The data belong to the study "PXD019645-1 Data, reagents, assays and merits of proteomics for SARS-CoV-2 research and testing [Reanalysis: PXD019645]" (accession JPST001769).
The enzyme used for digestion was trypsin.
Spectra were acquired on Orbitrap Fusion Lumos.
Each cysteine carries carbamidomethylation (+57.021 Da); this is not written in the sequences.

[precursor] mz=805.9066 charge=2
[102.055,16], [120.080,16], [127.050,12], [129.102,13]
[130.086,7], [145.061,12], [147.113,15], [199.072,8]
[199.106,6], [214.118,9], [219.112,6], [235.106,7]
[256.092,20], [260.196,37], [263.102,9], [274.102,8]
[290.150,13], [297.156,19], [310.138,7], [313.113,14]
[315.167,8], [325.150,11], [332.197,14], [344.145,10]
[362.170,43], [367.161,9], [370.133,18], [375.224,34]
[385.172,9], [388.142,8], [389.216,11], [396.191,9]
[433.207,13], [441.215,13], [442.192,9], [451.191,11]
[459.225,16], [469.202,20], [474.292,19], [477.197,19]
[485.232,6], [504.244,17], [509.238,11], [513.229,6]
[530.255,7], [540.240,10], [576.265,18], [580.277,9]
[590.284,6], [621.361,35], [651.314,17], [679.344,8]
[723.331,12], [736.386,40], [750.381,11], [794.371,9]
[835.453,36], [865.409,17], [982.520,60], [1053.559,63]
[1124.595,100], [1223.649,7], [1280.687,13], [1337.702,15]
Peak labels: 147.11 y1+ +K | 260.20 y2+ +I | 375.22 y3+ +D | 474.29 y4+ +V | 621.36 y5+ +F | 736.39 y6+ +D | 835.45 y7+ +V | 982.52 y8+ +F | 1053.56 y9+ +A | 1124.60 y10+ +A | 1280.69 y12+ +GV | 1337.70 y13+ +G | 145.06 b2+ +GS | 274.10 b3+ +E | 388.14 b5+ +GG | 129.10 y1-H2O+ | 130.09 y1-NH3+ | 127.05 b2-H2O+ | 256.09 b3-H2O+ | 313.11 b4-H2O+ | 370.13 b5-H2O+ | 469.20 b6-H2O+ | 540.24 b7-H2O+ | 214.12 internal-GGV | 219.11 internal-AF | 235.11 internal-DF-CO | 263.10 internal-DF | 290.15 internal-AAF | 362.17 internal-FVD | 389.22 internal-VAAF | 433.21 internal-AFVD | 477.20 internal-DFVD | 509.24 internal-FVDF | 102.06 imm. E | 120.08 imm. F
Sequence: GSEGGVAAFVDFVDIK (confidence 0.99)
Modified residues: none
Formula: C73H111N17O24
Error: -0.1 ppm
Bonds covered: 14 of 15
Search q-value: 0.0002
Measured neutral mass: 1609.799 Da
Residues whose order the peaks leave open: G1-S2